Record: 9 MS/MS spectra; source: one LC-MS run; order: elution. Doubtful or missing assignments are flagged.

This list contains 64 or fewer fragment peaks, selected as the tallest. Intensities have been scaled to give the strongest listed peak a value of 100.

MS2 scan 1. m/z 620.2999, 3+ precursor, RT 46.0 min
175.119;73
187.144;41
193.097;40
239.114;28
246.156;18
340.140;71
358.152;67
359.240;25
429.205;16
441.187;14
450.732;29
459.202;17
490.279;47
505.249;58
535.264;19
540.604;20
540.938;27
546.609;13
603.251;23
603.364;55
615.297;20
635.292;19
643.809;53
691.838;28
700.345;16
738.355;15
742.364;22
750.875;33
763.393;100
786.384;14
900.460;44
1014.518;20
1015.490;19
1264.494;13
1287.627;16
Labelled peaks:
* 175.12 = y1
* 246.16 = y2
* 359.24 = y3
* 490.28 = y4
* 603.36 = y5
* 763.39 = y6
* 900.46 = y7
* 450.73 = y7++
* 615.30 = y10++
* 643.81 = y11++
* 700.35 = y12++
* 750.88 = y13++
* 358.15 = b3
* 459.20 = b4
* 635.29 = y11-NH3++
* 691.84 = y12-NH3++
* 742.36 = y13-NH3++
* 340.14 = b3-H2O
* 441.19 = b4-H2O
* 193.10 = a2
* 239.11 = internal-HT
Peptide: GYHTLGSQNHC(+57.02)IMLAR picked at isotope +1 (prob. 99%)
Theoretical neutral mass: 1856.8774 Da; Cleavages seen: 11 of 15

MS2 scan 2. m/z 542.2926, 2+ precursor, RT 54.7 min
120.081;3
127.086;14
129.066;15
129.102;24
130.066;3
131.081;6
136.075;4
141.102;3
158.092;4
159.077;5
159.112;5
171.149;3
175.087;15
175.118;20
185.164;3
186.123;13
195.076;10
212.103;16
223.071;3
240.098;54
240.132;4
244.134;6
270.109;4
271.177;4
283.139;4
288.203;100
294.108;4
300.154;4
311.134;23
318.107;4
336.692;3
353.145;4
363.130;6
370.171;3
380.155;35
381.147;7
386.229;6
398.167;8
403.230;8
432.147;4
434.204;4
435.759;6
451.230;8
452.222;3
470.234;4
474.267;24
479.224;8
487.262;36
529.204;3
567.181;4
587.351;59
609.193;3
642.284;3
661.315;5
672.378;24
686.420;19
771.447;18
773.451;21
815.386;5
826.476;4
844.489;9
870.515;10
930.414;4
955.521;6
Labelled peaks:
* 175.12 = y1
* 288.20 = y2
* 403.23 = y3
* 474.27 = y4
* 587.35 = y5
* 686.42 = y6
* 773.45 = y7
* 844.49 = y8
* 240.10 = b2
* 311.13 = b3
* 398.17 = b4
* 158.09 = y1-NH3
* 271.18 = y2-NH3
* 826.48 = y8-H2O
* 955.52 = y9-NH3
* 223.07 = b2-NH3
* 294.11 = b3-NH3
* 380.16 = b4-H2O
* 479.22 = b5-H2O
* 212.10 = a2
* 283.14 = a3
* 370.17 = a4
* 131.08 = internal-AS-CO
* 159.08 = internal-AS
* 300.15 = internal-IAD
Peptide: (-18.01)-EQASVIADIR (prob. 75%)

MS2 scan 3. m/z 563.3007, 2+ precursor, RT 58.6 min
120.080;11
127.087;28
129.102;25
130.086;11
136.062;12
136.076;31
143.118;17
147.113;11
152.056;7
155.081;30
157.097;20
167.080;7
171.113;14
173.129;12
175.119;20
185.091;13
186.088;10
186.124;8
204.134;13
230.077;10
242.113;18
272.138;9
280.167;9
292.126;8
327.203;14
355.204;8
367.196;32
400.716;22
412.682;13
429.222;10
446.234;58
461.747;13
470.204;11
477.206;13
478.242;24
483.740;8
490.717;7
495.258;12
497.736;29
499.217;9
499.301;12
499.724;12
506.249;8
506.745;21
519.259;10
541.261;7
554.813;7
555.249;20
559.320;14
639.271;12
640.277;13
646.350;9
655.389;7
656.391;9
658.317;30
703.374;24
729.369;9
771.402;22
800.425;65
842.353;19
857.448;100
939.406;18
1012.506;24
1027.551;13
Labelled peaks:
* 147.11 = y1
* 204.13 = y2
* 367.20 = y3
* 495.26 = y4
* 658.32 = y5
* 771.40 = y6
* 478.24 = y8++
* 1012.51 = y9
* 171.11 = b2
* 129.10 = y1-H2O
* 130.09 = y1-NH3
* 186.12 = y2-H2O
* 143.12 = a2
* 242.11 = internal-GPS
* 136.08 = Y immonium
Peptide: IGPSLYQYGK (prob. 99%)
Theoretical neutral mass: 1124.5866 Da; Precursor mass error: +0.2 ppm; Cleavages seen: 8 of 9

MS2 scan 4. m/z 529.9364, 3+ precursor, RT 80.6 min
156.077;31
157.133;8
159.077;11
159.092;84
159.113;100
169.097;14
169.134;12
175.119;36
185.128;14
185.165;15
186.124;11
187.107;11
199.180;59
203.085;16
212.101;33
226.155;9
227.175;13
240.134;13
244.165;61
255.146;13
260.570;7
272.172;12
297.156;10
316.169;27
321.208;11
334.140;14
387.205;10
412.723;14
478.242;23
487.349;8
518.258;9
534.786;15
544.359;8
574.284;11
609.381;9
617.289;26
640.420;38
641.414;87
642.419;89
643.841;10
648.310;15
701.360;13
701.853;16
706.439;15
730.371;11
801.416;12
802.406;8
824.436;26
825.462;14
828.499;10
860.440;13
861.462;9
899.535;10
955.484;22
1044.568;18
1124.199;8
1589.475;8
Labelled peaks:
* 175.12 = y1
* 272.17 = y2
* 824.44 = y7
* 412.72 = y7++
* 955.48 = y8
* 478.24 = y8++
* 534.79 = y9++
* 643.84 = y11++
* 701.36 = y12++
* 187.11 = b2
* 255.15 = y2-NH3
* 169.10 = b2-H2O
* 159.11 = a2
* 334.14 = internal-DAF
Peptide: SVDAFLMGH(+57.02)STLPR (prob. 70%)

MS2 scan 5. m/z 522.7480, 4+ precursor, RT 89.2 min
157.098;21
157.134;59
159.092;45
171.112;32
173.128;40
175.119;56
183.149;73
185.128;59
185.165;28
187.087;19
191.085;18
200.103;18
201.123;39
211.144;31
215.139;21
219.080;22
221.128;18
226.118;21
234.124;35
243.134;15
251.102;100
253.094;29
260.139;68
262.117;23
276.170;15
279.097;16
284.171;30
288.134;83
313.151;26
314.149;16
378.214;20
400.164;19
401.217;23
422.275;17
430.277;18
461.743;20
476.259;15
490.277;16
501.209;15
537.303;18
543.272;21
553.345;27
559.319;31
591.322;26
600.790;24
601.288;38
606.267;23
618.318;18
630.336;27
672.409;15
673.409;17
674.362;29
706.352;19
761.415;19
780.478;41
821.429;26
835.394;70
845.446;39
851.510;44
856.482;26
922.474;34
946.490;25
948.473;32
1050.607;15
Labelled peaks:
* 422.28 = y3
* 537.30 = y4
* 674.36 = y5
* 821.43 = y6
* 922.47 = y7
* 461.74 = y7++
* 543.27 = y8++
* 600.79 = y9++
* 288.13 = b2
* 401.22 = b3
* 260.14 = a2
* 501.21 = internal-TFHD
* 159.09 = W immonium
Peptide: TWLESN(+0.98)GVDYTFHDFKK (prob. 90%)
Theoretical neutral mass: 2086.9636 Da; Precursor mass error: -0.3 ppm; Cleavages seen: 9 of 16

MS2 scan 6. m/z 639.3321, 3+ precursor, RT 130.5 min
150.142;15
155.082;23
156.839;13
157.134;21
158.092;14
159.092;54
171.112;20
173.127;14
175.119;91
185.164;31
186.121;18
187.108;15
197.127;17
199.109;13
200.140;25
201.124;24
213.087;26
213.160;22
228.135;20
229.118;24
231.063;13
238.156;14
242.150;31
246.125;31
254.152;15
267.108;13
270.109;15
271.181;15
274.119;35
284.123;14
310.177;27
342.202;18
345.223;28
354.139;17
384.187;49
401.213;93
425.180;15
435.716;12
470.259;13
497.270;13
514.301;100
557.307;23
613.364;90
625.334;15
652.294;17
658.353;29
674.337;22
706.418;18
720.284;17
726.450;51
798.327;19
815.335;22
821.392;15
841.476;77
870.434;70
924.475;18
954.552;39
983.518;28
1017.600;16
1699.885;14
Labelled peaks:
* 175.12 = y1
* 401.21 = y3
* 514.30 = y4
* 613.36 = y5
* 726.45 = y6
* 841.48 = y7
* 954.55 = y8
* 274.12 = b2
* 720.28 = b6
* 158.09 = y1-NH3
* 384.19 = y3-NH3
* 497.27 = y4-NH3
* 246.13 = a2
* 185.16 = internal-LV-CO
* 201.12 = internal-LD-CO
* 213.16 = internal-LV
* 229.12 = internal-LD
* 242.15 = internal-LQ
* 342.20 = internal-LDL
* 470.26 = internal-LQLD
* 159.09 = W immonium
Peptide: SWQC(+57.02)GTLQLDLVLPER picked at isotope +1 (prob. 99%)
Theoretical neutral mass: 1913.9669 Da; Cleavages seen: 9 of 15

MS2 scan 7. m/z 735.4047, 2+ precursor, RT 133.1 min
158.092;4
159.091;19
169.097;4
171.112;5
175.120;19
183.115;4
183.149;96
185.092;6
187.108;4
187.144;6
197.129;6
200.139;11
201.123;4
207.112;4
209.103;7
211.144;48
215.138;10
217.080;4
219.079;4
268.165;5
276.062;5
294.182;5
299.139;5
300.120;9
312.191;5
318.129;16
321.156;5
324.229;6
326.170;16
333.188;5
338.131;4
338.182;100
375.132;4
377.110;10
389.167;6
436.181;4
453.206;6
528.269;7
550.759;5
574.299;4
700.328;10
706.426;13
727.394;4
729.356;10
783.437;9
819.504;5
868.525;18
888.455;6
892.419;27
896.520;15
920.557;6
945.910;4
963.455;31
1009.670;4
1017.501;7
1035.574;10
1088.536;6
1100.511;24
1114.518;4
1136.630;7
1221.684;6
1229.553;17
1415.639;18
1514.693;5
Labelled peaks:
* 175.12 = y1
* 333.19 = y3
* 706.43 = y6
* 819.50 = y7
* 920.56 = y8
* 1035.57 = y9
* 1136.63 = y10
* 187.11 = b2
* 158.09 = y1-NH3
* 169.10 = b2-H2O
Peptide: VSFTDTIFIIGTR (prob. 90%)
Theoretical neutral mass: 1468.7926 Da; Precursor mass error: +1.5 ppm; Cleavages seen: 8 of 12

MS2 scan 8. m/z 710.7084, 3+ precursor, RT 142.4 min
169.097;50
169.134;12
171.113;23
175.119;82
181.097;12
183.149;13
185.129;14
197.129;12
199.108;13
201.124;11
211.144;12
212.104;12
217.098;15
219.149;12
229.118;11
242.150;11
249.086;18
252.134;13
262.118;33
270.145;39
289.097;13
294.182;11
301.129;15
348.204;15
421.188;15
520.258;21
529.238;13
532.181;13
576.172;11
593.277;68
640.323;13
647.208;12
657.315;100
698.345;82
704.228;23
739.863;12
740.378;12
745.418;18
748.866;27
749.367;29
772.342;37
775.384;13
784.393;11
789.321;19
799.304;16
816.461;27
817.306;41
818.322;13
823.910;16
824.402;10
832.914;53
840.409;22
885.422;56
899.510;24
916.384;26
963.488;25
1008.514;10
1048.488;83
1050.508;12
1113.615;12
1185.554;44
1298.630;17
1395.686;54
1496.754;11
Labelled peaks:
* 175.12 = y1
* 745.42 = y6
* 816.46 = y7
* 963.49 = y8
* 199.11 = b2
* 270.15 = b3
* 640.32 = b6
* 840.41 = b8
* 1008.51 = y18-NH3++
* 181.10 = b2-H2O
* 252.13 = b3-H2O
* 171.11 = a2
* 242.15 = a3
Peptide: PTAEQLAEITIM(+15.99)AAEELKR (prob. 90%)
Theoretical neutral mass: 2129.1038 Da; Precursor mass error: -0.2 ppm; Cleavages seen: 8 of 18

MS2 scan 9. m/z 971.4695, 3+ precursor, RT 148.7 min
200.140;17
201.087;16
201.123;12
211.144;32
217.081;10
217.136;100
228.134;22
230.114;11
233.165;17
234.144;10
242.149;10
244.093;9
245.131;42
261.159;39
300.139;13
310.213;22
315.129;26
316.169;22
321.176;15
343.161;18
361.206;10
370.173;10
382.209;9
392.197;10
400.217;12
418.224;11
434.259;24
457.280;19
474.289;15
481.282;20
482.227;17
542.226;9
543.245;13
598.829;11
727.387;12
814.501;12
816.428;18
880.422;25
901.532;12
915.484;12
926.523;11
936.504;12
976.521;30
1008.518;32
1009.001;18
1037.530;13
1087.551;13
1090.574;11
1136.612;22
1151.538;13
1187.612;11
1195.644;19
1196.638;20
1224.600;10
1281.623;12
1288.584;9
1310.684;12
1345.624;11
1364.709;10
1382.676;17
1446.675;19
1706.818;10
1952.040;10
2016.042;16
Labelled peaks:
* 234.14 = y2
* 321.18 = y3
* 434.26 = y4
* 814.50 = y8
* 901.53 = y9
* 1187.61 = y12
* 261.16 = b2
* 392.20 = b3
* 233.17 = a2
Peptide: FLMAPMALAGEEATGSM(+15.99)GNDSPLAVLSSK picked at isotope +1 (prob. 50%); or FLMAPM(+15.99)ALAGEEATGSMGNDSPLAVLSSK picked at isotope +1 (prob. 40%)
Too few site-determining ions to place the modification firmly.

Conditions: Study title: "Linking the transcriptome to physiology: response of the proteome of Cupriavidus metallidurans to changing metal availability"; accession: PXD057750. The sample analysed here came from Cupriavidus metallidurans CH34. Conditions of this sample: medium: Tris-buffered mineral salt medium with sodium gluconate. enzyme=trypsin. The peptide ions were fragmented by HCD; the mass spectrometer was Orbitrap Exploris 480.